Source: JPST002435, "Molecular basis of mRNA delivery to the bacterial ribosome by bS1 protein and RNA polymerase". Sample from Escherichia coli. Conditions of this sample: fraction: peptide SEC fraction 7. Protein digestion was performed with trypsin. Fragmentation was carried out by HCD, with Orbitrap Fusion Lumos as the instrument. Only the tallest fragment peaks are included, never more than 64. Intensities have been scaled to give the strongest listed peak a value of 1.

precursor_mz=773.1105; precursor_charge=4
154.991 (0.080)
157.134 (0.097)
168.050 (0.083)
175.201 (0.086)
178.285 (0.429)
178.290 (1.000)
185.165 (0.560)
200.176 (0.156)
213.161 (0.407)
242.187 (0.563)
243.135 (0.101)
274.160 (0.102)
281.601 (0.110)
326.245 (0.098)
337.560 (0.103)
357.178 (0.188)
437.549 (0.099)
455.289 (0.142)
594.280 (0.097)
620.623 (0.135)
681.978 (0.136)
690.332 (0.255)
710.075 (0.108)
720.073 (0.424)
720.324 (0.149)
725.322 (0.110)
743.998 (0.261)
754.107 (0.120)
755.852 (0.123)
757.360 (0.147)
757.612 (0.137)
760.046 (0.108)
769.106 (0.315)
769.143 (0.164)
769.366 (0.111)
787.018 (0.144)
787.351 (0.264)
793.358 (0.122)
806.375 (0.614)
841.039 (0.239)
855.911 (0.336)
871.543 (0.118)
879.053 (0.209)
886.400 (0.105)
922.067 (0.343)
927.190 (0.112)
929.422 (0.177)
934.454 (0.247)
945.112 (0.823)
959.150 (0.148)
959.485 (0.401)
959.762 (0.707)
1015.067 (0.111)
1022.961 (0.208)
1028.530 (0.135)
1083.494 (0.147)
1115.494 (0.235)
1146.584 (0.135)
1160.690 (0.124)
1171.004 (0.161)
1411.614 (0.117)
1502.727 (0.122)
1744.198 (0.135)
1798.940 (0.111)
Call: LVIENYQGEGEM[Oxidation]VTMPNHPNKPEM[Oxidation]GSR (probable, 90%)
Elemental formula: C129H205N37O45S3
Matched intensity: 44%
Backbone bonds with an ion: 12 of 26
Identified fragments: a2 185.17; b2 213.16; b3 326.25; internal IEN 357.18; b4 455.29; y18^3 681.98; y12^2 690.33; y25^4 720.07; y25^4 iso1 720.32; y20^3 744.00; y13^2 755.85; y14^2 806.38; y22^3 841.04; y15^2 855.91; y23^3 879.05; y24^3 922.07; y16^2 929.42; y8 934.45; y25^3 959.76; y20-CH4SO^2 1083.49; y20^2 1115.49; y21-NH3^2 1171.00